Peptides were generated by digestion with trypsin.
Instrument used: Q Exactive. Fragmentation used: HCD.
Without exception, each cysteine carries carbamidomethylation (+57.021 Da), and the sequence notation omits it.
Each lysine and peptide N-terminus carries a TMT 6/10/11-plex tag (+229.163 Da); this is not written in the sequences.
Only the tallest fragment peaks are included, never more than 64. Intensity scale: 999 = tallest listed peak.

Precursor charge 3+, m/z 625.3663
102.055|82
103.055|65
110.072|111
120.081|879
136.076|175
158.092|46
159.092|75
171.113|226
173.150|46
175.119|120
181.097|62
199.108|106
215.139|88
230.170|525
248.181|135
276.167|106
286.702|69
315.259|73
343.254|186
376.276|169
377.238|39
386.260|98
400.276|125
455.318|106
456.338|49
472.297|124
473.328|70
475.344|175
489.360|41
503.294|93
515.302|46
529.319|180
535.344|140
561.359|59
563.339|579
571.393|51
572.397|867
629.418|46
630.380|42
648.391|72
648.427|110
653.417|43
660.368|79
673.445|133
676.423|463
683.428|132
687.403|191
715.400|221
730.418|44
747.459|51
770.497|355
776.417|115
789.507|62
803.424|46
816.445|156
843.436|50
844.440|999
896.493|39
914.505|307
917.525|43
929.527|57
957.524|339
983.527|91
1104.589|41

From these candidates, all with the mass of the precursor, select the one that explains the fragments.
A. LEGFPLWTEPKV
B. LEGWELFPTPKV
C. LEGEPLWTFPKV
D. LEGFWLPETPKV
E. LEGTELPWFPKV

B fits best. Totals of matched b and y ions: 6 for A, 12 for B, 6 for C, 7 for D and 6 for E.

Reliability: confident, 99%
Assignments: 102.055 -> immonium E, 120.081 -> immonium F, 159.092 -> immonium W, 171.113 -> int(PT-CO), 181.097 -> int(PT-H2O), 199.108 -> int(PT), 230.170 -> tag ion, 286.702 -> y3++, 315.259 -> a1, 343.254 -> b1, 377.238 -> y5-NH3++, 455.318 -> int(PK), 472.297 -> b2, 475.344 -> y2, 529.319 -> b3, 572.397 -> y3, 653.417 -> int(PTPK), 673.445 -> y4, 687.403 -> a4, 715.400 -> b4, 770.497 -> y5, 816.445 -> a5, 844.440 -> b5, 929.527 -> a6, 957.524 -> b6, 1104.589 -> b7